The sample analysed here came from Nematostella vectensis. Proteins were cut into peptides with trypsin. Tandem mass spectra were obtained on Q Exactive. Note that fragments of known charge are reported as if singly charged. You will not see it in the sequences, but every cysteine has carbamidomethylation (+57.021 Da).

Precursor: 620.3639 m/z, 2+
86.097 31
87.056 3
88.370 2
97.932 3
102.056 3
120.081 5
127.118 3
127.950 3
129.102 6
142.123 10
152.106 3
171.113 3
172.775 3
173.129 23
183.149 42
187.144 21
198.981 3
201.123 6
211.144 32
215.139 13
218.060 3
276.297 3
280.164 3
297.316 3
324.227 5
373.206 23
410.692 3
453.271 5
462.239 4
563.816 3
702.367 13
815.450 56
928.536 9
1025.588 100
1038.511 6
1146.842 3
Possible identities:
1) LTPLLESLPEK, probability 0.99
Molecular formula: C57H98N12O18
Precursor error: +0.8 ppm
Observed mass: 1238.713 Da
Order not shown by the fragments: E6-L8, P9-K11
Ion assignments: 86.097 -> imm. L/I, 102.056 -> imm. E, 129.102 -> y1-H2O, 173.129 -> internal SL-CO, 183.149 -> internal PL-CO, 187.144 -> a2, 201.123 -> internal SL, 211.144 -> internal PL, 215.139 -> b2, 324.227 -> internal PLL, 373.206 -> y3, 453.271 -> internal PLLE, 563.816 -> y10^2+, 702.367 -> y6, 815.450 -> y7, 928.536 -> y8, 1025.588 -> y9